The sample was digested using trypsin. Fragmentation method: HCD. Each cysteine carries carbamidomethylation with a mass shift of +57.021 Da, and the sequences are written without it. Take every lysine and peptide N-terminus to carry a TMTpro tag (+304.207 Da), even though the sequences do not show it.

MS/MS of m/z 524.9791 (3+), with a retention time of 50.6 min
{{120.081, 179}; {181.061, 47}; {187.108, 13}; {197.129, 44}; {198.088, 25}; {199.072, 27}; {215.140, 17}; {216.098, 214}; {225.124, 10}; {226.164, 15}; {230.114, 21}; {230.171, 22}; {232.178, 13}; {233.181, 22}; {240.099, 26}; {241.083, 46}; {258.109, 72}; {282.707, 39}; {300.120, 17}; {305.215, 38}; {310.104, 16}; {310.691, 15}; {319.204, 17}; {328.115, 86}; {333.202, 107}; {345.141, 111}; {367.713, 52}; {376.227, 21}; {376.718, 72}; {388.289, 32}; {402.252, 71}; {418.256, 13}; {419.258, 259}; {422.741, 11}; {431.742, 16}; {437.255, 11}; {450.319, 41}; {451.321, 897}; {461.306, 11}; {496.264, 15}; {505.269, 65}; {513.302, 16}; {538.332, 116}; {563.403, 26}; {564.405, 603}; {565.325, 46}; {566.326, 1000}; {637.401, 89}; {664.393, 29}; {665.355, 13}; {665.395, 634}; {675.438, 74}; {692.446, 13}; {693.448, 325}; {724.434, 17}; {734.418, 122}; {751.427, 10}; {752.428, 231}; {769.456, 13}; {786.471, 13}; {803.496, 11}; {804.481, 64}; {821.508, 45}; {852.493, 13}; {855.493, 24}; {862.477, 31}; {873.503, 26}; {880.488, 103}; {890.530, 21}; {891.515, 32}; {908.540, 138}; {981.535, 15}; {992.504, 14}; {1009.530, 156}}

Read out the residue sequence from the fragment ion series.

For precursor m/z 524.9791 and charge 3+: neutral mass 1571.915 Da.

From the C-terminus, the y series, with water plus one proton (19.018) as its origin:
y1 451.321: +432.303 = K(+304.21)
y2 564.405: +113.084 = L/I
y3 693.448: +129.043 = E
y4 821.508: +128.060 = Q
y5 908.540: +87.032 = S
Remainder from the last y ion to MH+: 664.38 = a stretch of undetermined residues

Starting from a proton (1.007), the b series reads from the N-terminus:
b1 419.258: +418.251 = N with the terminal +304.21
b2 566.326: +147.068 = F
b3 665.395: +99.069 = V
b4 752.428: +87.033 = S
b5 880.488: +128.060 = Q
b6 1009.530: +129.042 = E
From the final b ion to the whole peptide (MH+ minus water): 545.38 = a gap consistent with K(+304.21) + L/I

For the matched peptide, NFVSQELK, the calculated mass is 1571.917 Da. The masses do not tell L from I, so that choice is not read from the ladders.

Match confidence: almost certain, 99%
Ions assigned: 120.081 [immonium F], 187.108 [int VS], 198.088 [int SQ-H2O], 216.098 [int SQ], 226.164 [y1²⁺], 230.114 [int QE-CO], 240.099 [int QE-H2O], 258.109 [int QE], 282.707 [y2²⁺], 305.215 [cleaved tag], 345.141 [int SQE], 402.252 [y4-H2O²⁺], 419.258 [b1], 451.321 [y1], 538.332 [a2], 564.405 [y2], 566.326 [b2], 637.401 [a3], 665.395 [b3], 675.438 [y3-H2O], 693.448 [y3], 724.434 [a4], 734.418 [b4-H2O], 752.428 [b4], 803.496 [y4-H2O], 804.481 [y4-NH3], 821.508 [y4], 852.493 [a5], 862.477 [b5-H2O], 880.488 [b5], 890.530 [y5-H2O], 891.515 [y5-NH3], 908.540 [y5], 981.535 [a6], 992.504 [b6-NH3], 1009.530 [b6]